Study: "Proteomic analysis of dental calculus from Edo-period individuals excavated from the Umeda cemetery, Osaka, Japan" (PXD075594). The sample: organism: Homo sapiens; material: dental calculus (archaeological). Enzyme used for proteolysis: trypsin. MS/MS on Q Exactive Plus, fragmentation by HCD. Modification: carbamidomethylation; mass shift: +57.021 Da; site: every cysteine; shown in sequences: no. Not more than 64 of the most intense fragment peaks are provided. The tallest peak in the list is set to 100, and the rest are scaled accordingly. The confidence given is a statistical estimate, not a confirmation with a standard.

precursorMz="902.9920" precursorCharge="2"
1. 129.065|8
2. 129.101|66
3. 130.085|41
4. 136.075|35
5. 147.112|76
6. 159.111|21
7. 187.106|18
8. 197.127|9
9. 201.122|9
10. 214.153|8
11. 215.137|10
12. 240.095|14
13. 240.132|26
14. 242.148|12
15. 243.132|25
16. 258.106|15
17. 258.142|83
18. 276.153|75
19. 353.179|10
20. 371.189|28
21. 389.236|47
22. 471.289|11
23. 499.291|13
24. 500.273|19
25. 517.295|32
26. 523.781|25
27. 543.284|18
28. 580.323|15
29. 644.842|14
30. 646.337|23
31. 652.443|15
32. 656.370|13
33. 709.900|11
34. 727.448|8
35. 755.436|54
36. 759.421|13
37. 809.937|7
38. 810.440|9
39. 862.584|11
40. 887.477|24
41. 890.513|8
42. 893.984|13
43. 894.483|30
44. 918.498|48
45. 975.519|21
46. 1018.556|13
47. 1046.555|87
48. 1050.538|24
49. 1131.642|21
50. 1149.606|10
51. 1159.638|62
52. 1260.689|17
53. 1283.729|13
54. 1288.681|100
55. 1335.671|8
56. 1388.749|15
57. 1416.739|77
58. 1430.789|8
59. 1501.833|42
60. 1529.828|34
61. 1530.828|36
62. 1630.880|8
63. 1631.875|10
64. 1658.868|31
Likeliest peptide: SVAERIVYGALEQIEK - 99%
PTMs: none
Formula: C80H133N21O26
Matched intensity: 90%
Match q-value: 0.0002
Precursor neutral mass: 1803.969 Da
Peak labels: 129.065 is int. GA, 129.101 is y1-18, 130.085 is y1-17, 136.075 is immonium Y, 147.112 is y1, 159.111 is a2, 187.106 is b2, 214.153 is int. QI-28, 215.137 is int. LE-28, 240.095 is int. EQ-18, 240.132 is b3-18, 242.148 is int. QI, 243.132 is int. LE, 258.106 is int. EQ, 258.142 is b3, 276.153 is y2, 353.179 is int. LEQ-18, 371.189 is int. LEQ, 389.236 is y3, 500.273 is y4-17, 517.295 is y4, 523.781 is b10^2, 543.284 is b5, 580.323 is b11^2, 644.842 is b12^2, 646.337 is y5, 656.370 is b6, 709.900 is y12^2, 755.436 is b7, 759.421 is y6, 809.937 is y14^2, 810.440 is y14^2+i, 887.477 is y8, 893.984 is prec-18^2, 918.498 is b8, 975.519 is b9, 1018.556 is a10, 1046.555 is b10, 1050.538 is y9, 1131.642 is a11, 1149.606 is y10, 1159.638 is b11, 1260.689 is a12, 1288.681 is b12, 1388.749 is a13, 1416.739 is b13, 1501.833 is a14, 1529.828 is b14, 1530.828 is b14+i, 1658.868 is b15